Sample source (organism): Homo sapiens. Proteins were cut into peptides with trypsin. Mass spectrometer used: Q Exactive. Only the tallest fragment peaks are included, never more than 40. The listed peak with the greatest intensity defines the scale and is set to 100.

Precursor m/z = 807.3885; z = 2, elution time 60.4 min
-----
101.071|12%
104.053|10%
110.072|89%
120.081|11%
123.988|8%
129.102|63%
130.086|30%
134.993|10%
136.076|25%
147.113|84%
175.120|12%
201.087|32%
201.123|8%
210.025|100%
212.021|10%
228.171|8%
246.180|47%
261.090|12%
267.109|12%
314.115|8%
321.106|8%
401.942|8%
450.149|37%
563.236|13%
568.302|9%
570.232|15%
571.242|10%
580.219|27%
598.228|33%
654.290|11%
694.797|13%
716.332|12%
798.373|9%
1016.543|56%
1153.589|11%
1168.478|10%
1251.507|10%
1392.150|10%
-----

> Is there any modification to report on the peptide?
Negative.

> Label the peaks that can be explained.
- 147.113: y1+ +K
- 246.180: y2+ +V
- 1016.543: y8+
- 201.087: b2+ +EA
- 598.228: b5+ +MEH
- 1168.478: b9+
- 129.102: y1-H2O+
- 130.086: y1-NH3+
- 228.171: y2-H2O+
- 568.302: y9-H2O++
- 314.115: b3-H2O+
- 580.219: b5-H2O+
- 1251.507: b10-H2O+
- 570.232: a5+
- 798.373: precursor-H2O++
- 201.123: internal TV
- 261.090: internal ME
- 267.109: internal EH
- 104.053: imm. M
- 110.072: imm. H
- 120.081: imm. F
- 136.076: imm. Y

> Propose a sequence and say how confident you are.
EAMEHPYFYTVVK (confidence 99%)